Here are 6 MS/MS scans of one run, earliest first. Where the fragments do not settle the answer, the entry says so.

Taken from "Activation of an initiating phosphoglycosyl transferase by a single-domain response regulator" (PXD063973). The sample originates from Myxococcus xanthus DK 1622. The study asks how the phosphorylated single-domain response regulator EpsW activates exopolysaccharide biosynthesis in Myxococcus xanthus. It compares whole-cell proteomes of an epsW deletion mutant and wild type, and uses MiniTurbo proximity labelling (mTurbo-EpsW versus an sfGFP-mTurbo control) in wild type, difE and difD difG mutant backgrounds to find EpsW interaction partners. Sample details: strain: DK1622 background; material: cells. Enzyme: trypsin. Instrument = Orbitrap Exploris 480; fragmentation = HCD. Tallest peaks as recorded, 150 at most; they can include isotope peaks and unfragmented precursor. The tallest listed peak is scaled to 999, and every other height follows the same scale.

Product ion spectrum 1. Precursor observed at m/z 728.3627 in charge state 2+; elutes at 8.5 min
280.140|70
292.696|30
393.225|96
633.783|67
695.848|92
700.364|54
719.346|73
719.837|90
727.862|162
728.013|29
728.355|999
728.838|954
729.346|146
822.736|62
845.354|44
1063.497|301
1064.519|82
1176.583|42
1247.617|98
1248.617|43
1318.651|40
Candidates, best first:
1. HAALPSSSTSSSAPR: fairly confident, 90%
Modified residues: none | Elemental formula: C59H98N20O23 | Bond coverage: 4 of 14 | Protein: Membrane protein (MXAN_5028, Q1D2E0) | Species: Myxococcus xanthus
Labelled peaks: b3 280.140 | b4 393.225 | precursor(2+) 728.355 | y11 1063.497 | y12 1176.583 | y13 1247.617 | y13 13C 1248.617 | y14 1318.651

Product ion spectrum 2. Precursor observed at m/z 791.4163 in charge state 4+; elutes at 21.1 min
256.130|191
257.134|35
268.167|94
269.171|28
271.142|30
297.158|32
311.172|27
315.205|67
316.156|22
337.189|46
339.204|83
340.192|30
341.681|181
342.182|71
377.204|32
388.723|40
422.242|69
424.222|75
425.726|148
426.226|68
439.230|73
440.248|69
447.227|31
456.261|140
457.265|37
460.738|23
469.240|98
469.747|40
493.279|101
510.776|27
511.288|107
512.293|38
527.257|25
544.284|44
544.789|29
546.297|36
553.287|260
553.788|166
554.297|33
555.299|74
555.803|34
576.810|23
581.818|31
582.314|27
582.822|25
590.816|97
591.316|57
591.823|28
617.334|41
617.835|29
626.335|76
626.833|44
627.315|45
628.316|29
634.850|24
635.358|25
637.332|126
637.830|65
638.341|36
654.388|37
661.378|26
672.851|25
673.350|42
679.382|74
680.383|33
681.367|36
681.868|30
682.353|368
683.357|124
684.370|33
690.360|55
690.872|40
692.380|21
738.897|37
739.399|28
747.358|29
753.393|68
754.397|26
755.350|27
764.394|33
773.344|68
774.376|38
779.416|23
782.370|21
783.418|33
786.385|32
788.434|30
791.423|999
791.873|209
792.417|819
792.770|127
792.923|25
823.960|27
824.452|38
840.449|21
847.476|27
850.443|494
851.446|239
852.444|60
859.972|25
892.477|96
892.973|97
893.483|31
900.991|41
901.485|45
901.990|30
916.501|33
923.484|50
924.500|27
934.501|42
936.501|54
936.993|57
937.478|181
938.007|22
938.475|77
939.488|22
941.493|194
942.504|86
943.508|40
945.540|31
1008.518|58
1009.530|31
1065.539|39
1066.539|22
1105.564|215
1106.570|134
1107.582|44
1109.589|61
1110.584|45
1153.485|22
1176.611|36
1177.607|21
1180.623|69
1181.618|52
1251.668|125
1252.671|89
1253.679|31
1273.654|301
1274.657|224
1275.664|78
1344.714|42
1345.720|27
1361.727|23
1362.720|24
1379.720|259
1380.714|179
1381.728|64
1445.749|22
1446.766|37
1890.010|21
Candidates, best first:
1. KSVPLEEGTPAAAQPVAATAPAPASPAPEPSPR: confident, 99%
Modified residues: none | Elemental formula: C139H224N38O46 | Bond coverage: 22 of 32 | Protein: D-alanine-D-alanine ligase family protein (MXAN_4097, Q1D4Z8) | Species: Myxococcus xanthus
Labelled peaks: int(GTP) 256.130 | int(GTP) 13C 257.134 | int(PVA) 268.167 | int(PVA) 13C 269.171 | int(AAQ) 271.142 | int(AQP) 297.158 | int(PAAA) 311.172 | b3 315.205 | int(APAP) 337.189 | int(PVAA) 339.204 | y6(2+) 341.681 | y6(2+) 13C 342.182 | y7(2+) 377.204 | int(PAPAS) 424.222 | y8(2+) 425.726 | y8(2+) 13C 426.226 | y4-NH3 439.230 | y4 456.261 | y4 13C 457.265 | y9-NH3(2+) 460.738 | y9(2+) 469.240 | b10-H2O(2+) 510.776 | int(PVAATA) 511.288 | int(PVAATA) 13C 512.293 | y11-H2O(2+) 544.284 | y11-H2O(2+) 13C 544.789 | b11-H2O(2+) 546.297 | y11(2+) 553.287 | y11(2+) 13C 553.788 | b11(2+) 555.299 | b11(2+) 13C 555.803 | b12-H2O(2+) 581.818 | b12(2+) 590.816 | b12(2+) 13C 591.316 | b12(2+) 13C2 591.823 | b13-H2O(2+) 617.334 | b13-H2O(2+) 13C 617.835 | b13(2+) 626.335 | b13(2+) 13C 626.833 | y13(2+) 637.332 | y13(2+) 13C 637.830 | b6 654.388 | y14(2+) 672.851 | b14-H2O(2+) 681.367 | b14-H2O(2+) 13C 681.868 | y6 682.353 | y6 13C 683.357 | b14(2+) 690.360 | b15(2+) 738.897 | b15(2+) 13C 739.399 | y7 753.393 | y7 13C 754.397 | b16-H2O(2+) 779.416 | b7 783.418 | b16(2+) 788.434 | precursor(4+) 791.423 | b8 840.449 | y8 850.443 | y8 13C 851.446 | y8 13C2 852.444 | y19(2+) 892.477 | y19(2+) 13C 892.973 | b19-H2O(2+) 900.991 | b9-H2O 923.484 | b20-H2O(2+) 936.501 | y9 937.478 | y9 13C 938.475 | b9 941.493 | b9 13C 942.504 | b9 13C2 943.508 | y10 1008.518 | y10 13C 1009.530 | y11 1105.564 | y11 13C 1106.570 | y11 13C2 1107.582 | b11 1109.589 | b11 13C 1110.584 | y12 1176.611 | y12 13C 1177.607 | b12 1180.623 | b12 13C 1181.618 | b13 1251.668 | b13 13C 1252.671 | b13 13C2 1253.679 | y13 1273.654 | y13 13C 1274.657 | y13 13C2 1275.664 | y14 1344.714 | y14 13C 1345.720 | b14-H2O 1361.727 | b14-H2O 13C 1362.720 | b14 1379.720 | b14 13C 1380.714 | b14 13C2 1381.728 | y15 1445.749 | b20 1890.010

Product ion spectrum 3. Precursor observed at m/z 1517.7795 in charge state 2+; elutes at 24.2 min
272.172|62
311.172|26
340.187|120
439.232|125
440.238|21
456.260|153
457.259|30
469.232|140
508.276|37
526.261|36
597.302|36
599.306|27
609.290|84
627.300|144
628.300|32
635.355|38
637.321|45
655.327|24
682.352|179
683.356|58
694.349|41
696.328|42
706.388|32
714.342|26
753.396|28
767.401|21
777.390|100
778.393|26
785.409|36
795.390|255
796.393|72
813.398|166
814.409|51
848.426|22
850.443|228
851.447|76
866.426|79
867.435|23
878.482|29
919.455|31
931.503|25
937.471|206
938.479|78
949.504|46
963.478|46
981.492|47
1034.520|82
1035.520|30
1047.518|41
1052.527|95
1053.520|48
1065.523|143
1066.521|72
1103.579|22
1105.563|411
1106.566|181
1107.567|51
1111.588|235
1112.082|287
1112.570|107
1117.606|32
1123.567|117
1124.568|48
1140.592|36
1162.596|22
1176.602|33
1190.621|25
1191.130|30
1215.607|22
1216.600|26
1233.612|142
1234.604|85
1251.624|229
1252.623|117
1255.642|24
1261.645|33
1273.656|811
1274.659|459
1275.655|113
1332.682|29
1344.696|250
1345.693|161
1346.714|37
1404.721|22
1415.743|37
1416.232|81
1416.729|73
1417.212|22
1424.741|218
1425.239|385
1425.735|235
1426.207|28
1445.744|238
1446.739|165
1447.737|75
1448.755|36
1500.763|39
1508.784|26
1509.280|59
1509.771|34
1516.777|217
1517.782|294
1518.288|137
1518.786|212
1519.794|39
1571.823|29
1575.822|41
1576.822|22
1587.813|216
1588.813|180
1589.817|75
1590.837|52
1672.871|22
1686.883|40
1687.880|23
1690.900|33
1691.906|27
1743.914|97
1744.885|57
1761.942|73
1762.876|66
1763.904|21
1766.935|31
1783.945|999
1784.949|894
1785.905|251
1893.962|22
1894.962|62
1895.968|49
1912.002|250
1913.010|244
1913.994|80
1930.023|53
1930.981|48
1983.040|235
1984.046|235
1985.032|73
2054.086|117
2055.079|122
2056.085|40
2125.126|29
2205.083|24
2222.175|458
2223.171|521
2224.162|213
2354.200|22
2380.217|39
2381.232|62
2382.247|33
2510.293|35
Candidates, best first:
1. SVPLEEGTPAAAQPVAATAPAPASPAPEPSPR: confident, 99%
Modified residues: none | Elemental formula: C133H212N36O45 | Bond coverage: 21 of 31 | Protein: D-alanine-D-alanine ligase family protein (MXAN_4097, Q1D4Z8) | Species: Myxococcus xanthus
Labelled peaks: y2 272.172 | int(PAAA) 311.172 | int(PLE) 340.187 | y4-NH3 439.232 | y4-NH3 13C 440.238 | y4 456.260 | int(PLEE) 469.232 | b5-H2O 508.276 | int(PLEEGT) 627.300 | int(PLEEGT) 13C 628.300 | b6-H2O 637.321 | b6 655.327 | y6 682.352 | y6 13C 683.356 | b7-H2O 694.349 | y7 753.396 | y17-H2O(2+) 785.409 | b8-H2O 795.390 | b8-H2O 13C 796.393 | b8 813.398 | b8 13C 814.409 | y8 850.443 | y8 13C 851.447 | y9-H2O 919.455 | y9 937.471 | y9 13C 938.479 | b10-H2O 963.478 | b10 981.492 | b11-H2O 1034.520 | b11-H2O 13C 1035.520 | b11 1052.527 | y11 1105.563 | y11 13C 1106.566 | y11 13C2 1107.567 | y24(2+) 1111.588 | y24(2+) 13C 1112.082 | b12 1123.567 | b12 13C 1124.568 | y12 1176.602 | y26(2+) 1190.621 | y26(2+) 13C 1191.130 | b13-H2O 1233.612 | b13-H2O 13C 1234.604 | b13 1251.624 | b13 13C 1252.623 | y13-H2O 1255.642 | y13 1273.656 | y13 13C 1274.659 | y13 13C2 1275.655 | y14 1344.696 | y14 13C 1345.693 | y30-H2O(2+) 1415.743 | y30-NH3(2+) 1416.232 | y30-NH3(2+) 13C 1416.729 | y30(2+) 1424.741 | y30(2+) 13C 1425.239 | y30(2+) 13C2 1425.735 | y15 1445.744 | y15 13C 1446.739 | y15 13C2 1447.737 | b16-H2O 1500.763 | precursor-H2O(2+) 1508.784 | precursor-NH3(2+) 1509.280 | precursor-NH3(2+) 13C 1509.771 | precursor(2+) 1517.782 | precursor(2+) 13C 1518.288 | precursor(2+) 13C2 1518.786 | b17-H2O 1571.823 | y17 1587.813 | y17 13C 1588.813 | y17 13C2 1589.817 | b18-H2O 1672.871 | y18 1686.883 | y18 13C 1687.880 | b18 1690.900 | b18 13C 1691.906 | b19-H2O 1743.914 | b19-NH3 1744.885 | y19-NH3 1766.935 | y19 1783.945 | y19 13C 1784.949 | y20-H2O 1893.962 | y20-NH3 1894.962 | y20-NH3 13C 1895.968 | y20 1912.002 | y20 13C 1913.010 | b21 1930.023 | y21 1983.040 | y21 13C 1984.046 | y22 2054.086 | y22 13C 2055.079 | y22 13C2 2056.085 | y23 2125.126 | y24 2222.175 | y24 13C 2223.171 | y24 13C2 2224.162 | y26 2380.217 | y26 13C 2381.232 | y26 13C2 2382.247

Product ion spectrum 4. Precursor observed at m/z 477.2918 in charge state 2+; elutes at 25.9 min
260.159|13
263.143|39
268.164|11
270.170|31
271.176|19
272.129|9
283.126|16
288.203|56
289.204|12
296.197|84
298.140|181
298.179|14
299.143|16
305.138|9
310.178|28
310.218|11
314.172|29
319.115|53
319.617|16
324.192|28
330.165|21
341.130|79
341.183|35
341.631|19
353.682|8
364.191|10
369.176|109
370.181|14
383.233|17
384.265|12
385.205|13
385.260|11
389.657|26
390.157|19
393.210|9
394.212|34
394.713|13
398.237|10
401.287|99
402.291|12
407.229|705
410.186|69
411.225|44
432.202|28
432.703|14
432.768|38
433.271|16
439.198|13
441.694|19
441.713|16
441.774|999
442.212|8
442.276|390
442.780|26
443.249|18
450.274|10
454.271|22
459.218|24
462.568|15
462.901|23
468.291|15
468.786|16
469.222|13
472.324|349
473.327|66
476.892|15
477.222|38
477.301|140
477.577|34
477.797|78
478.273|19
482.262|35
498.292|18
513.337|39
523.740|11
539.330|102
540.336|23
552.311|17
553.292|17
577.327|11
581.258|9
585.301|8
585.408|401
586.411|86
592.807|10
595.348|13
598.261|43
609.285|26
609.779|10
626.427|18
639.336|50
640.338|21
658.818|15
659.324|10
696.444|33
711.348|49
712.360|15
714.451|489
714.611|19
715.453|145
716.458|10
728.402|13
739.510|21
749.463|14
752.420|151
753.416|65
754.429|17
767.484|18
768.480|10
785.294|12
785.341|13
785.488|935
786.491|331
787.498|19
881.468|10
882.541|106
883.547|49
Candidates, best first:
1. APAELALLR: confident, 99%
Modified residues: none | Elemental formula: C43H76N12O12 | Bond coverage: 7 of 8 | Protein: Oxidoreductase, FAD-binding (MXAN_6357, Q1CYP2) | Species: Myxococcus xanthus
Labelled peaks: y2 288.203 | y2 13C 289.204 | int(PAE) 298.140 | int(PAE) 13C 299.143 | int(AEL) 314.172 | a4 341.183 | b4 369.176 | b4 13C 370.181 | y3 401.287 | y3 13C 402.291 | int(PAEL) 411.225 | y8-H2O(2+) 432.768 | y8-H2O(2+) 13C 433.271 | y8(2+) 441.774 | y8(2+) 13C 442.276 | y8(2+) 13C2 442.780 | precursor-H2O(2+) 468.291 | y4 472.324 | y4 13C 473.327 | b5 482.262 | b6 553.292 | y5 585.408 | y5 13C 586.411 | int(PAELAL) 595.348 | y6-H2O 696.444 | y6 714.451 | y6 13C 715.453 | y6 13C2 716.458 | y7-H2O 767.484 | y7 785.488 | y7 13C 786.491 | y7 13C2 787.498 | y8 882.541 | y8 13C 883.547

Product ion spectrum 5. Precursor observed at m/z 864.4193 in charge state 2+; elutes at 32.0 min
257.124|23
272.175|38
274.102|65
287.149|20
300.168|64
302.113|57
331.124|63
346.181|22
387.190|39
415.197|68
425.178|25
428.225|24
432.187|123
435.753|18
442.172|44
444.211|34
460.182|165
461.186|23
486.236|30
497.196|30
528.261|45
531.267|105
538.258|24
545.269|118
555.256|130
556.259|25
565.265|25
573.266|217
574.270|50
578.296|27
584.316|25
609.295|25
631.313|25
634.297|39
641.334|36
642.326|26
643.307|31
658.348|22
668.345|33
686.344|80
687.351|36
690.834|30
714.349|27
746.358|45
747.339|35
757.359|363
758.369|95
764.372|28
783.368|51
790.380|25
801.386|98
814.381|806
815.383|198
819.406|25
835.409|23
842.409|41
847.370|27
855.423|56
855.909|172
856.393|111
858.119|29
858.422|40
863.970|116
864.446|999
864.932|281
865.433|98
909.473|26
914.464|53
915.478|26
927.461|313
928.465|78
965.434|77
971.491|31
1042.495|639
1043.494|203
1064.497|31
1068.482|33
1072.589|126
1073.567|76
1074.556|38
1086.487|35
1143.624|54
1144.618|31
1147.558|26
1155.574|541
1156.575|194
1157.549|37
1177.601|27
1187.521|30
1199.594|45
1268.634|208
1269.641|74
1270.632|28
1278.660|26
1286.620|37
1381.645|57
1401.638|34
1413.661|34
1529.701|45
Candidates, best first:
1. SADWLIDLGPEGGAGGGR: tentative, 50%
2. SADWIIDLGPEGGAGGGR: tentative, 50%
Labelled peaks, taking the likeliest candidate: b3 274.102 | int(DW) 302.113 | y4 346.181 | int(DWL) 415.197 | a4 432.187 | b4-H2O 442.172 | b4 460.182 | b4 13C 461.186 | int(ADWL) 486.236 | y7 531.267 | a5 545.269 | b5-H2O 555.256 | b5-H2O 13C 556.259 | b5 573.266 | b5 13C 574.270 | y13(2+) 578.296 | b6-H2O 668.345 | b6 686.344 | b6 13C 687.351 | y9 757.359 | y9 13C 758.369 | b7-H2O 783.368 | b7 801.386 | y10 814.381 | y10 13C 815.383 | precursor-H2O(2+) 855.423 | precursor-NH3(2+) 855.909 | b8 914.464 | y11 927.461 | y11 13C 928.465 | b9 971.491 | y12 1042.495 | y12 13C 1043.494 | y13 1155.574 | y13 13C 1156.575 | y14 1268.634 | y14 13C 1269.641

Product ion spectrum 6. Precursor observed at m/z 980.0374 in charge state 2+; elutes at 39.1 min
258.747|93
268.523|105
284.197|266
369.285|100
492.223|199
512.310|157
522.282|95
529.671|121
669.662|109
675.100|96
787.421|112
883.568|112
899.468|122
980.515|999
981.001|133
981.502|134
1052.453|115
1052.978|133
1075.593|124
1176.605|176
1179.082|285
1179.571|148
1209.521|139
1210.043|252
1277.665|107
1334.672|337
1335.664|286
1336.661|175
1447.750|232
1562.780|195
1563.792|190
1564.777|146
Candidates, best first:
1. IIGIDLGTTNSVVAIMEGR: fairly confident, 90%
Modified residues: none | Elemental formula: C84H147N23O28S | Bond coverage: 7 of 18 | Protein: Chaperone protein DnaK (dnaK, A0AAE6KSK2) | Species: Myxococcus xanthus
Labelled peaks: b3 284.197 | y4 492.223 | b5 512.310 | y11 1176.605 | y12 1277.665 | y13 1334.672 | y14 1447.750 | y15 1562.780 | y15 13C 1563.792